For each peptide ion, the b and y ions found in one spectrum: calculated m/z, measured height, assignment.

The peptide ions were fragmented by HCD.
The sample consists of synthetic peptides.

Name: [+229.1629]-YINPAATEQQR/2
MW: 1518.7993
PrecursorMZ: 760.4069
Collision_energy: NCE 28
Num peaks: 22
175.12 32 y1
303.18 6 y2
393.23 100 b1
431.24 42 y3
450.73 3 y8++
506.32 73 b2
507.75 1 y9++
560.28 4 y4
620.36 91 b3
661.33 9 y5
717.41 4 b4
732.36 11 y6
788.45 17 b5
803.40 6 y7
859.49 16 b6
900.45 50 y8
960.54 7 b7
1014.50 34 y9
1089.58 13 b8
1127.58 24 y10
1217.64 3 b9
1345.69 3 b10

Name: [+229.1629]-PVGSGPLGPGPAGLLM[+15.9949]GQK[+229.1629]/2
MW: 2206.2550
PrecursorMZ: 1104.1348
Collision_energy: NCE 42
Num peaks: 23
327.22 13 b1
376.28 84 y1
426.29 91 b2
483.31 57 b3
504.33 23 y2
561.36 77 y3
570.34 70 b4
580.34 3 y9++
627.37 100 b5
708.39 6 y4
724.42 18 b6
821.48 4 y5
837.50 50 b7
894.52 57 b8
934.56 1 y6
991.58 3 b9
1048.60 19 b10
1159.67 2 y9
1216.69 7 y10
1273.71 9 b13
1313.74 2 y11
1386.79 4 b14
1499.88 2 b15

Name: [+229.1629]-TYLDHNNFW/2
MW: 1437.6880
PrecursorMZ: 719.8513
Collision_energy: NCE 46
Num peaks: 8
205.10 3 y1
331.22 24 b1
430.23 9 b5++
487.25 3 b6++
494.28 34 b2
607.37 18 b3
722.39 100 b4
859.45 2 b5

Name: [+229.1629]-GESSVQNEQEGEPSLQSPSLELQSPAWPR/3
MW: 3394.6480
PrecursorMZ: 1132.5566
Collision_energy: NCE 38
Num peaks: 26
175.12 39 y1
272.17 100 y2
287.19 5 b1
416.23 34 b2
458.25 18 y3
503.27 23 b3
590.30 66 b4
626.34 83 y5
689.37 84 b5
713.37 64 y6
817.43 90 b6
841.43 37 y7
931.47 50 b7
954.52 50 y8
1060.51 60 b8
1083.56 30 y9
1188.57 36 b9
1196.64 10 y10
1283.67 16 y11
1317.61 25 b10
1374.63 14 b11
1380.73 86 y12
1467.76 47 y13
1503.68 41 b12
1595.82 15 y14
1892.99 9 y17

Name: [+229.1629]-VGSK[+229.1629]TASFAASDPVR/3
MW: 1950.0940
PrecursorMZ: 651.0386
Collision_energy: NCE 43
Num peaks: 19
175.12 42 y1
274.19 2 y2
329.24 6 b1
371.24 100 y3
386.26 3 b2
415.78 3 b4++
466.30 4 b5++
473.29 2 b3
501.82 5 b6++
545.34 11 b7++
618.87 8 b8++
654.39 7 b9++
689.91 2 b10++
715.37 1 y7
733.42 1 b11++
790.94 6 b12++
811.94 1 y14++
949.47 1 y9
1020.51 1 y10

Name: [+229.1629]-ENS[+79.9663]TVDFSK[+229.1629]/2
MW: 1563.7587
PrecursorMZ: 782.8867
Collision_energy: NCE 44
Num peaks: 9
359.21 100 b1
376.28 84 y1
463.31 52 y2
473.26 53 b2
610.38 78 y3
725.40 32 y4
824.47 12 y5
925.52 7 y6
1092.52 4 y7

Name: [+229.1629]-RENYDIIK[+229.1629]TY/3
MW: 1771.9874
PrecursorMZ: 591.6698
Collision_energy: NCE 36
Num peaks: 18
182.08 6 y1
258.16 2 b2++
283.13 4 y2
315.18 2 b3++
396.71 2 b4++
454.23 100 b5++
510.77 15 b6++
515.31 2 b2
567.31 8 b7++
629.36 2 b3
640.39 33 y3
745.94 4 b8++
753.47 23 y4
866.55 19 y5
907.45 27 b5
981.58 4 y6
1020.53 12 b6
1133.62 8 b7

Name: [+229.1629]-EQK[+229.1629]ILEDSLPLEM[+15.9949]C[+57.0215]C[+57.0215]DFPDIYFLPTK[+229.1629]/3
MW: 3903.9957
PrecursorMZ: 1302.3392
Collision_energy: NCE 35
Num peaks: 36
359.21 2 b1
376.28 13 y1
422.77 2 b3++
477.32 4 y2
479.31 3 b4++
535.85 4 b5++
574.38 100 y3
600.37 5 b6++
657.89 30 b7++
687.46 24 y4
701.40 27 b8++
757.95 25 b9++
806.47 7 b10++
834.53 17 y5
844.53 7 b3
863.01 8 b11++
927.53 11 b12++
957.61 8 b4
997.59 21 y6
1001.05 2 b13++
1070.70 6 b5
1081.07 1 b14++
1110.68 8 y7
1199.74 7 b6
1218.60 9 b16++
1225.70 3 y8
1292.13 3 b17++
1314.77 17 b7
1322.76 26 y9
1398.17 1 b19++
1401.80 13 b8
1469.82 4 y10
1514.88 20 b9
1584.85 2 y11
1725.02 2 b11
1854.06 2 b12

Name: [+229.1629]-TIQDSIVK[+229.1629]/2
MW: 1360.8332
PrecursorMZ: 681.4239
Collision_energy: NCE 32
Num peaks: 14
331.22 77 b1
376.28 93 y1
444.30 51 b2
475.34 53 y2
572.36 29 b3
588.43 16 y3
675.46 100 y4
687.39 98 b4
774.42 27 b5
790.49 28 y5
887.50 30 b6
918.55 29 y6
986.57 25 b7
1031.63 23 y7

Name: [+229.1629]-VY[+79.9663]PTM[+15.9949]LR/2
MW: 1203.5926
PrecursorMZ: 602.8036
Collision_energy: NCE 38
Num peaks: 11
175.12 100 y1
288.20 36 y2
329.24 42 b1
435.24 2 y3
572.27 58 b2
633.34 7 y5
669.32 2 b3
770.37 23 b4
876.37 3 y6
917.40 8 b5
1030.49 7 b6

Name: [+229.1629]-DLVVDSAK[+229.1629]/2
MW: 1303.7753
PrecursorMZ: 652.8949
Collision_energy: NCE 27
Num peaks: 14
345.20 39 b1
376.28 25 y1
447.31 11 y2
458.28 35 b2
534.34 100 y3
557.35 58 b3
649.37 42 y4
656.42 30 b4
748.44 50 y5
771.45 76 b5
847.51 22 y6
858.48 6 b6
929.51 8 b7
960.59 20 y7

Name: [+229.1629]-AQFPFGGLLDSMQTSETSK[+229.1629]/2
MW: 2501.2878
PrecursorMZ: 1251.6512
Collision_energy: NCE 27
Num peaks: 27
301.21 16 b1
376.28 20 y1
429.27 40 b2
463.31 15 y2
564.36 23 y3
576.33 100 b3
673.39 3 b4
693.40 5 y4
780.43 13 y5
820.46 18 b5
877.48 9 b6
881.48 14 y6
934.50 5 b7
963.99 20 y16++
1009.54 11 y7
1037.52 17 y17++
1047.58 13 b8
1101.55 5 y18++
1140.58 6 y8
1160.67 11 b9
1227.61 64 y9
1275.69 49 b10
1342.64 13 y10
1362.73 5 b11
1455.72 5 y11
1682.85 5 y14
1926.97 8 y16

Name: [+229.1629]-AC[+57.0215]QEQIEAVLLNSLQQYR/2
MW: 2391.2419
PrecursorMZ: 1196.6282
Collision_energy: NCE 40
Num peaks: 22
175.12 56 y1
301.21 54 b1
338.18 9 y2
461.24 42 b2
466.24 16 y3
589.30 36 b3
707.38 10 y5
718.34 82 b4
794.42 13 y6
846.40 100 b5
908.46 12 y7
959.48 38 b6
1021.54 17 y8
1088.52 50 b7
1134.63 22 y9
1159.56 45 b8
1233.69 18 y10
1258.63 33 b9
1304.73 38 y11
1371.71 10 b10
1433.77 21 y12
1674.92 12 y14

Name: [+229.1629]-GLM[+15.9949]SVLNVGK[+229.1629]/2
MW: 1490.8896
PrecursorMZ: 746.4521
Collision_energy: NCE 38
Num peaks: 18
287.19 41 b1
376.28 52 y1
400.28 63 b2
433.30 100 y2
532.37 42 y3
547.31 12 b3
603.36 2 y9++
634.34 13 b4
646.41 60 y4
733.41 18 b5
759.49 60 y5
846.50 11 b6
858.56 24 y6
945.59 25 y7
960.54 13 b7
1059.61 7 b8
1092.63 2 y8
1116.63 4 b9